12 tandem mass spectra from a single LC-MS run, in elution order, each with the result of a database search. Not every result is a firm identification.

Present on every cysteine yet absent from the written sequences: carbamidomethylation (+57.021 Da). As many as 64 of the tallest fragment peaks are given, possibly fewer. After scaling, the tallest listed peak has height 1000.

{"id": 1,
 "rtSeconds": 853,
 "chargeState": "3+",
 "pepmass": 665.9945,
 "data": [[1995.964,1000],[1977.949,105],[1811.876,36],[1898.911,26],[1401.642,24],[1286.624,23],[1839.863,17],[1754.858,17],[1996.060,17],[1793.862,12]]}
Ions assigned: -
Plausible peptides: unknown

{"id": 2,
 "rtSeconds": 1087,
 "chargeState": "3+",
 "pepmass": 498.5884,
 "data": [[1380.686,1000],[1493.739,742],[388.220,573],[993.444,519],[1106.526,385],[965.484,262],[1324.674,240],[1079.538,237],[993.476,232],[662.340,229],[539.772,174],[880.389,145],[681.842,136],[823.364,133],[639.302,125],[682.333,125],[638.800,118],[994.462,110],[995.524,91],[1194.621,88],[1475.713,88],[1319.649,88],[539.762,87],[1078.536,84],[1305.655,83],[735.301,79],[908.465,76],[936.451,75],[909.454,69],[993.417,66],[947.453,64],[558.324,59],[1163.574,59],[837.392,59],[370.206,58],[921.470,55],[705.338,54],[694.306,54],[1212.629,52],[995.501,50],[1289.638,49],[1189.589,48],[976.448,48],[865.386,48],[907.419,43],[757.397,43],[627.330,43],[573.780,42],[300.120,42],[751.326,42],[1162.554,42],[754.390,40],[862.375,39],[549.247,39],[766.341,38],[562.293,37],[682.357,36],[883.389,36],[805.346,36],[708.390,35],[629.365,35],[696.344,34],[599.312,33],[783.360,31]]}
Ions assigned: -
Plausible peptides: no confident match

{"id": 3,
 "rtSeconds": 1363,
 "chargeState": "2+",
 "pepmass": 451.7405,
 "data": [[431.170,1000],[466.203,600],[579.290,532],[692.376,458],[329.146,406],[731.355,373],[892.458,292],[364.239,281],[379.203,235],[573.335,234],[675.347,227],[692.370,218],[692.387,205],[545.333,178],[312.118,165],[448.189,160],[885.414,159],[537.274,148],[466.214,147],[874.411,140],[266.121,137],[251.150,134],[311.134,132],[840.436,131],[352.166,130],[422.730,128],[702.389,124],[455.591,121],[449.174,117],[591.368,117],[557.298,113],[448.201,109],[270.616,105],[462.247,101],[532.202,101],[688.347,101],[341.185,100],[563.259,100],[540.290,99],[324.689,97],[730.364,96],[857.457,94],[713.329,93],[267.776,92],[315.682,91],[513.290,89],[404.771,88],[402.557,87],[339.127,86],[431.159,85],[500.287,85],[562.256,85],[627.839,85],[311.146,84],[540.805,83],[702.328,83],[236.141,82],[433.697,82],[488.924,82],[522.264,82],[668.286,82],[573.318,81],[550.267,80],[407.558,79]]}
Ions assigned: -
Plausible peptides: unknown

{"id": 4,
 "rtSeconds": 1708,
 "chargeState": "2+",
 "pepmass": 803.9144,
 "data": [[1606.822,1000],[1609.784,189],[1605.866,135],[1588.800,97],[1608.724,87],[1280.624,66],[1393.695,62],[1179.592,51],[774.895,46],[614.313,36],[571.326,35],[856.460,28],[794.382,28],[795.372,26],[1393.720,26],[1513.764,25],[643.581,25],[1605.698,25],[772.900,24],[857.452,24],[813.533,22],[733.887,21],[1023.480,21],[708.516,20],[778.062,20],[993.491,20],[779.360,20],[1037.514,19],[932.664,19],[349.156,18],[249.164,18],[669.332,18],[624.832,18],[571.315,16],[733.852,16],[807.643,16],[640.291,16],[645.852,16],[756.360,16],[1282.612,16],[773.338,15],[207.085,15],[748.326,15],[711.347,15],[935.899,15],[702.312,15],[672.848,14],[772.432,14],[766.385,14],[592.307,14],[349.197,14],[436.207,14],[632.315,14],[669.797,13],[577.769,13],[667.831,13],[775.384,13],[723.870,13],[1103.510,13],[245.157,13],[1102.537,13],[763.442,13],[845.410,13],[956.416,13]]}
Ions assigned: -
Plausible peptides: unassigned

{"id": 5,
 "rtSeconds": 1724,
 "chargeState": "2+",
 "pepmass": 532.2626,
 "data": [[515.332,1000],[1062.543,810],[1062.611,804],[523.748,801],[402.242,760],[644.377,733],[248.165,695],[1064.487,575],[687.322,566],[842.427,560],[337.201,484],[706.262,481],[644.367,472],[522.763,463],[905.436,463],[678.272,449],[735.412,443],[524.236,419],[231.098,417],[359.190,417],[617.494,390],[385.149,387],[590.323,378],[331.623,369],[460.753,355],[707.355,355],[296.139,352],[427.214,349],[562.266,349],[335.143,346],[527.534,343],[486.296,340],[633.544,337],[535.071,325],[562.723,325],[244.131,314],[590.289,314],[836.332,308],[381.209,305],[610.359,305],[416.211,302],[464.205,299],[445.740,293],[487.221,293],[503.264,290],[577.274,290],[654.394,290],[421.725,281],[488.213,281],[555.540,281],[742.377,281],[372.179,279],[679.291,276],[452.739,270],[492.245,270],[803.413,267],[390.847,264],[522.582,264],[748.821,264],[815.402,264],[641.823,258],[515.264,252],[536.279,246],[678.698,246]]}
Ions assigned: -
Plausible peptides: none found

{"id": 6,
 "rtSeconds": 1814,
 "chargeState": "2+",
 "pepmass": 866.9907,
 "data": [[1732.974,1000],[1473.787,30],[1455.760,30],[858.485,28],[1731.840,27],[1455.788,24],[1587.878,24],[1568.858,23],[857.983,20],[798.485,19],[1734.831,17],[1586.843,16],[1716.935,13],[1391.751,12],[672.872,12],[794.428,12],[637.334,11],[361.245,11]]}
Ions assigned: -
Plausible peptides: no confident match

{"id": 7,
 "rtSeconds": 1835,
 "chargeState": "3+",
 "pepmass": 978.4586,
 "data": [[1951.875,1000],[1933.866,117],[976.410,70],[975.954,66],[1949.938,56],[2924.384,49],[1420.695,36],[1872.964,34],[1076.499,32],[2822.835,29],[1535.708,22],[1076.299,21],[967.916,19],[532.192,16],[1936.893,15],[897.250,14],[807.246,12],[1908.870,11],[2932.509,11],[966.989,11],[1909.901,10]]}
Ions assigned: -
Plausible peptides: no confident match

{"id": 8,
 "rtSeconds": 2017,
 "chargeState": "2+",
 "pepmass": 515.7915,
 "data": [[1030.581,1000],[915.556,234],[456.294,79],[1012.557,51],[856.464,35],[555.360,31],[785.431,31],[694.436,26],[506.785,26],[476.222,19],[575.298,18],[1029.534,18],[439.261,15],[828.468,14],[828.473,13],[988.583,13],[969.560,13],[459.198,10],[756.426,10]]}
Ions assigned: -
Plausible peptides: not identified

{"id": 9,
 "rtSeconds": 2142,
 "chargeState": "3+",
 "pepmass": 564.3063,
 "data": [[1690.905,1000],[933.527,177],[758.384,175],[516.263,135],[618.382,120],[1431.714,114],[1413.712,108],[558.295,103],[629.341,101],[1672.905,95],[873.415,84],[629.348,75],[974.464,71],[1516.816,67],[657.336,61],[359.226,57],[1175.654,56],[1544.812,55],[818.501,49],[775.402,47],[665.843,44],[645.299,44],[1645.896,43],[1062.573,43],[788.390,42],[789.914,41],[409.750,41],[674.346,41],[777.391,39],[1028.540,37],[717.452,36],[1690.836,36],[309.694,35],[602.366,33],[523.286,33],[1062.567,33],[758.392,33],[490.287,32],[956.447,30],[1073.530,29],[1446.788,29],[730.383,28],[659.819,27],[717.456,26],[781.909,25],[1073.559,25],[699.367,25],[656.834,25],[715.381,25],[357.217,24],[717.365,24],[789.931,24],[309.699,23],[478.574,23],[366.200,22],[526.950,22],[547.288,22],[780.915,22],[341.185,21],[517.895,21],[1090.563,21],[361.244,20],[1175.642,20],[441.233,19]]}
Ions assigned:
490.287: y4
618.382: y5
309.694: y5 2+
818.501: y7
409.750: y7 2+
602.366: y11 2+
873.415: b9
1073.530: b11
1544.812: b15
558.295: precursor-H2O 3+
1690.905: precursor
Plausible peptides:
- NSDNGKVTGSIKIETK (40%)

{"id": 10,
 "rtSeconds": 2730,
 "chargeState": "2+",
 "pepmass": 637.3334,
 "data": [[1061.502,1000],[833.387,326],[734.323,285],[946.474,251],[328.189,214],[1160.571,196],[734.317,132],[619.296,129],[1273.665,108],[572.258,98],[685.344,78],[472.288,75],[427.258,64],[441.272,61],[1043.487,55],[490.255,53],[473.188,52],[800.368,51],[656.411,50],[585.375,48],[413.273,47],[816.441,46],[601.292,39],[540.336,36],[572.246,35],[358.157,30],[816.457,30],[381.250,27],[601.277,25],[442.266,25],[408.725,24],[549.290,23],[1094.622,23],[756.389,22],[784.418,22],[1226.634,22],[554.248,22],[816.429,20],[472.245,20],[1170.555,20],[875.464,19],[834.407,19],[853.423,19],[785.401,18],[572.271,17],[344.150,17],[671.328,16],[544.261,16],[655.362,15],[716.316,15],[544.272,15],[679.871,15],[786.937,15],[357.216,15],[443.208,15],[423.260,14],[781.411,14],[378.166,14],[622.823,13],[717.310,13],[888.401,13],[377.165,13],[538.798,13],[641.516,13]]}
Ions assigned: -
Plausible peptides: no peptide assigned

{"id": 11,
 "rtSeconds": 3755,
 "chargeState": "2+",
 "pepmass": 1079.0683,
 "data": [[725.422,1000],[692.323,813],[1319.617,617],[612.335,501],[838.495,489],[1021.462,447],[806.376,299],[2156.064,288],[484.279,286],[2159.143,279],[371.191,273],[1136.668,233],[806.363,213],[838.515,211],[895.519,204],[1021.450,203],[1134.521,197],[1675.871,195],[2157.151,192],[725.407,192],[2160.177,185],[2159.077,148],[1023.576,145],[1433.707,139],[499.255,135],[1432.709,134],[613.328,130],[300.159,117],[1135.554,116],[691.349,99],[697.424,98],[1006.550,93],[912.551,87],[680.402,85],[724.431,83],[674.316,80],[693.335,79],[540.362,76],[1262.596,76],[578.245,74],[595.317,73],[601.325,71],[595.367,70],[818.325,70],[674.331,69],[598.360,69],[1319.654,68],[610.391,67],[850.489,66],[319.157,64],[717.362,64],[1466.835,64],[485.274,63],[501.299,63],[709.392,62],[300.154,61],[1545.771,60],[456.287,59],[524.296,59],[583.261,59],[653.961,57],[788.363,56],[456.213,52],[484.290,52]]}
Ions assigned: -
Plausible peptides: not identified
Several fragments fit a peptide of similar m/z: DAIALQILGQISQNPEFNGK (2+), giving b3 300.154, b4 371.191, b5 484.279, b6 612.335, b7 725.422, b9 895.519, b11 1136.668

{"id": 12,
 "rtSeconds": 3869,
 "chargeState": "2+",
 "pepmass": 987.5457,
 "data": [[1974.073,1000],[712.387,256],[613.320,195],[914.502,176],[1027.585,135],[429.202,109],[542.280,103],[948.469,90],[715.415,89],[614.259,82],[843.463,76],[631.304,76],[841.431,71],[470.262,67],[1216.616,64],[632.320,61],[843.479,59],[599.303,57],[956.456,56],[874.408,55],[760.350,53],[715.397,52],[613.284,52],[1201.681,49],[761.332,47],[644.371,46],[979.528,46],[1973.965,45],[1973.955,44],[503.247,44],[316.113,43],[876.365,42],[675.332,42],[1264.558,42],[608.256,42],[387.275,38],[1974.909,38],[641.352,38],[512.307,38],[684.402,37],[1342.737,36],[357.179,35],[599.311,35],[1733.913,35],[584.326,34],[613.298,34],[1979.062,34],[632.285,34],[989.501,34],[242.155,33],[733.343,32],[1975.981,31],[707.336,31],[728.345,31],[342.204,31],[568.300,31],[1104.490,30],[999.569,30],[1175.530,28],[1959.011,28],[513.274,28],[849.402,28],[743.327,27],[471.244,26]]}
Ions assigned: -
Plausible peptides: unidentified

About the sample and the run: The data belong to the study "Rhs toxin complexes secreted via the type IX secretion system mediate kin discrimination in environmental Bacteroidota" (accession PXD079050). Sample origin: Chryseobacterium nematophagum. Recorded for this sample: material: culture supernatant (secreted proteins); time: overnight culture; extract: TCA precipitation. Digestion was done with trypsin. Mass spectrometer used: timsTOF HT.